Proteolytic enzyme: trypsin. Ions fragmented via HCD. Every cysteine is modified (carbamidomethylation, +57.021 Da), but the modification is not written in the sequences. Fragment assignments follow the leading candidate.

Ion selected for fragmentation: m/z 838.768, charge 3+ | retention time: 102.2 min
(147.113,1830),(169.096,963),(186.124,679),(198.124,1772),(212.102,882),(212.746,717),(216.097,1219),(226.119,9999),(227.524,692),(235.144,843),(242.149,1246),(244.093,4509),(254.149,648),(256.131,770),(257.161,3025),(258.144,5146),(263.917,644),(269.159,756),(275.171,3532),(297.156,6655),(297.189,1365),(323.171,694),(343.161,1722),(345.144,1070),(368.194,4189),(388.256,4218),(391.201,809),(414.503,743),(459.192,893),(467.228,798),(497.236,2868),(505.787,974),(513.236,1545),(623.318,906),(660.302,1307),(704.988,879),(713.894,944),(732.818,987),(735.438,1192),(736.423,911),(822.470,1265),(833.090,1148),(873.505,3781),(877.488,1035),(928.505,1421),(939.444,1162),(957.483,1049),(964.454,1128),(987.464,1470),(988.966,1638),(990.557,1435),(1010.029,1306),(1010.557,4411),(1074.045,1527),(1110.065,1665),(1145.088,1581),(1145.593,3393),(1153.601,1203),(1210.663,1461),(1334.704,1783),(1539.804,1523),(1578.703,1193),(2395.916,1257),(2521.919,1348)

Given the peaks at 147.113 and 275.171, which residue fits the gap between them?
The gap is 128.058, which matches glutamine (Q), residue mass 128.059.

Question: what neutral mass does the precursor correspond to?
Multiplying (m/z − 1.00728) by 3 gives a neutral mass of 2513.282 Da.

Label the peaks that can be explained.
y1 147.113
a2 198.124
SQ internal 216.097
b2 226.119
IQ internal 242.149
y2-H2O 257.161
y2-NH3 258.144
a3 269.159
y2 275.171
b3 297.156
b4 368.194
y3 388.256
b5 497.236
y9++ 505.787
b6 660.302
precursor-NH3+++ 833.090
y8 873.505
y16++ 877.488
b9-H2O 957.483
y9 1010.557
y19++ 1074.045
y21++ 1145.088
y21++ isotope 1145.593
y11 1210.663
y14 1539.804

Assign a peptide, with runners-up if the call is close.
PQAAEYTTLNSQSIHSDLAVIQK
Confidence in the match: near certain, 99%

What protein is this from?
Outer membrane beta-barrel domain-containing protein (Bd3598, Q6MHF1, Bdellovibrio bacteriovorus), residues 76 to 98.

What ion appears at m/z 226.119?
m/z 226.119 is assigned as b2, that is, the first 2 residues (PQ), charge 1+.

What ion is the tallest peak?
The signal at m/z 226.119 is annotated b2: the first 2 residues (PQ), charge 1+.